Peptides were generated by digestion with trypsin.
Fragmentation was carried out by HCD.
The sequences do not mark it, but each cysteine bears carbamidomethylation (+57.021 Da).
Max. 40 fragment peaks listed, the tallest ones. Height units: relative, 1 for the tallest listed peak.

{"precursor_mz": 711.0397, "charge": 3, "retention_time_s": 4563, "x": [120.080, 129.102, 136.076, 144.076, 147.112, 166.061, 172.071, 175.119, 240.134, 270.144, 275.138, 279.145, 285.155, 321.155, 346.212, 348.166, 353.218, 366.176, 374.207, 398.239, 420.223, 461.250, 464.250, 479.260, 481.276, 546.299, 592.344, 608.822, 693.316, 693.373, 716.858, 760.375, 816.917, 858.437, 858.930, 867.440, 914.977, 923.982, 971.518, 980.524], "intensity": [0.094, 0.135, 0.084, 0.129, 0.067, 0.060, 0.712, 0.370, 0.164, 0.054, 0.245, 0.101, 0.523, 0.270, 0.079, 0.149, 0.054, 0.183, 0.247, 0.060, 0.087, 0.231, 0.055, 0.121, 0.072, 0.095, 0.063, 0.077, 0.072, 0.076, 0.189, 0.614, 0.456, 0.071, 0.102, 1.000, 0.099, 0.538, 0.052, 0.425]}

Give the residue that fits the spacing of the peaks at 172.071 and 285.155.
Observed difference: 113.084. Matching residue: leucine or isoleucine (L/I). Residue mass: 113.084.

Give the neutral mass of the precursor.
Take the m/z, subtract 1.00728, multiply what remains by 3, and you get 2130.097 Da.

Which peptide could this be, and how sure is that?
#1 (carb)-QLLTLSSELSQARDENKR [99%]

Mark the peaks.
ion	m/z
a1	144.076
b1	172.071
y1	175.119
b2	285.155
b3	398.239
b4-H2O	481.276
y4	546.299
y10^2	608.822
y12^2	716.858
y13^2	760.375
y14^2	816.917
y15-H2O^2	858.437
y15-NH3^2	858.930
y15^2	867.440
y16-H2O^2	914.977
y16^2	923.982
y17-H2O^2	971.518
y17^2	980.524